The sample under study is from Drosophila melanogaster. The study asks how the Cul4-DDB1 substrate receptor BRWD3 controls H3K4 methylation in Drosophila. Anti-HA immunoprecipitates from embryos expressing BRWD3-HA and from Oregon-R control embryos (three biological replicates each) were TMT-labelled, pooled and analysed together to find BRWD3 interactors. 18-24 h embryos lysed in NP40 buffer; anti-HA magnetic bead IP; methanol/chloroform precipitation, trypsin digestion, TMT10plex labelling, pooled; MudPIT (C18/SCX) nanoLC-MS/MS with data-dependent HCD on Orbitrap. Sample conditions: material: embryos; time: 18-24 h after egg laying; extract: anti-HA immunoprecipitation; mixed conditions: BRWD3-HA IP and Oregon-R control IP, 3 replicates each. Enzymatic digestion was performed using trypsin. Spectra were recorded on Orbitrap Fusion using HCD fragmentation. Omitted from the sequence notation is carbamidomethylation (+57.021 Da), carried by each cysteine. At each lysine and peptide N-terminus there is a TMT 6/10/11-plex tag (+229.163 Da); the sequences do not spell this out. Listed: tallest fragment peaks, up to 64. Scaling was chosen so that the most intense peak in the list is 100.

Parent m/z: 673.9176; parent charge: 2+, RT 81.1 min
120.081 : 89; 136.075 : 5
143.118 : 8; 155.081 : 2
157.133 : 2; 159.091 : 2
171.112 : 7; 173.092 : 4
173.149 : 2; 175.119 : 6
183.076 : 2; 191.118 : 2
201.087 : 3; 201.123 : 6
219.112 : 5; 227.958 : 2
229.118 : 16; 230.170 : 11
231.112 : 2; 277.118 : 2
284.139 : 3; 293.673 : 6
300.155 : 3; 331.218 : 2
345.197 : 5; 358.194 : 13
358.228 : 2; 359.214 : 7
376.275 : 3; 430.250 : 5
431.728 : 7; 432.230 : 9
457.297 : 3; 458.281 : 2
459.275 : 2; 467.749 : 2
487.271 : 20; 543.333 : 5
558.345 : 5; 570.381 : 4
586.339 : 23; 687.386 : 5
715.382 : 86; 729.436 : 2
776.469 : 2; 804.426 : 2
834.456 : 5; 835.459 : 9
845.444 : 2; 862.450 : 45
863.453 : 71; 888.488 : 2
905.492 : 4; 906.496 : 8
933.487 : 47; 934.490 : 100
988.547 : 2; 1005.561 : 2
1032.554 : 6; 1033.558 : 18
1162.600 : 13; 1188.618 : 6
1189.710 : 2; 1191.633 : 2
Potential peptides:
- DLLSALEK (confidence 0.90)
Chemical formula: C55[13C]8H109N11[15N]2O18
Explained intensity: 3%
Protein match: Apolipophorins (apolpp, Q9V496)
Observed mass: 1345.821 Da
What each peak is:
120.081 : 89 n/a; 136.075 : 5 n/a
143.118 : 8 n/a; 155.081 : 2 n/a
157.133 : 2 n/a; 159.091 : 2 n/a
171.112 : 7 n/a; 173.092 : 4 n/a
173.149 : 2 n/a; 175.119 : 6 n/a
183.076 : 2 n/a; 191.118 : 2 n/a
201.087 : 3 n/a; 201.123 : 6 n/a
219.112 : 5 n/a; 227.958 : 2 n/a
229.118 : 16 n/a; 230.170 : 11 intact tag
231.112 : 2 n/a; 277.118 : 2 n/a
284.139 : 3 n/a; 293.673 : 6 n/a
300.155 : 3 n/a; 331.218 : 2 n/a
345.197 : 5 b(1); 358.194 : 13 n/a
358.228 : 2 n/a; 359.214 : 7 n/a
376.275 : 3 y(1); 430.250 : 5 n/a
431.728 : 7 n/a; 432.230 : 9 n/a
457.297 : 3 n/a; 458.281 : 2 b(2)
459.275 : 2 n/a; 467.749 : 2 n/a
487.271 : 20 n/a; 543.333 : 5 n/a
558.345 : 5 n/a; 570.381 : 4 n/a
586.339 : 23 n/a; 687.386 : 5 n/a
715.382 : 86 n/a; 729.436 : 2 b(5)
776.469 : 2 y(5); 804.426 : 2 n/a
834.456 : 5 n/a; 835.459 : 9 n/a
845.444 : 2 n/a; 862.450 : 45 n/a
863.453 : 71 n/a; 888.488 : 2 n/a
905.492 : 4 n/a; 906.496 : 8 n/a
933.487 : 47 n/a; 934.490 : 100 n/a
988.547 : 2 n/a; 1005.561 : 2 n/a
1032.554 : 6 n/a; 1033.558 : 18 n/a
1162.600 : 13 n/a; 1188.618 : 6 n/a
1189.710 : 2 n/a; 1191.633 : 2 n/a